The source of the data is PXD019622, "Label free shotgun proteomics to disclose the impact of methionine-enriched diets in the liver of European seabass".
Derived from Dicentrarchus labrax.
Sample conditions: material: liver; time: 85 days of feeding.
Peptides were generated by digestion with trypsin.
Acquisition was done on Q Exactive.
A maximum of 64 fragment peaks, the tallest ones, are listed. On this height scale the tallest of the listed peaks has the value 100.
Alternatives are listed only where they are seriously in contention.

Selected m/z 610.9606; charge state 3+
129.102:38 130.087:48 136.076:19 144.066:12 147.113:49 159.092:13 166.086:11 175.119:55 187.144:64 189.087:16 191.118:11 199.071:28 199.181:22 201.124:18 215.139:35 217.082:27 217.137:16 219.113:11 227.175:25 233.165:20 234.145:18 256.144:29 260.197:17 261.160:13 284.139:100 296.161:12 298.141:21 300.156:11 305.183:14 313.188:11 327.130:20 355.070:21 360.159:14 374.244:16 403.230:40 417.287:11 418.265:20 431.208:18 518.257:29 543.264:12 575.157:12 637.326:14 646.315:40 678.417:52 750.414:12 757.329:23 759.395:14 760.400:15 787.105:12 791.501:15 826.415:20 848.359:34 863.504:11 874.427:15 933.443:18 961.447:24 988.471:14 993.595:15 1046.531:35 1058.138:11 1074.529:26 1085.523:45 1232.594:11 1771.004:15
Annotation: 175.12 [y1], 1085.52 [y9], 403.23 [y3], 646.32 [y5], 518.26 [y4], 199.07 [b2-H2O], 217.08 [b2], 757.33 [PWFPND internal], 298.14 [b3-H2O], 327.13 [PND internal], 431.21 [PWF internal], 189.09 [a2], 874.43 [y7], 759.40 [y6], 988.47 [y8], 159.09 [Imm-W], 543.26 [y9^2], 1232.59 [y10]
Candidate peptides:
1. DTVPWFPNDIQDLDR	0.99
Mods: none
Elemental formula: C82H119N21O27
Theoretical neutral mass: 1829.8584 Da
Intensity explained: 30%
Bonds covered: 10 of 14
Protein: Phenylalanine-4-hydroxylase (pah, A0A8C4NXA4)
Taxon: Dicentrarchus labrax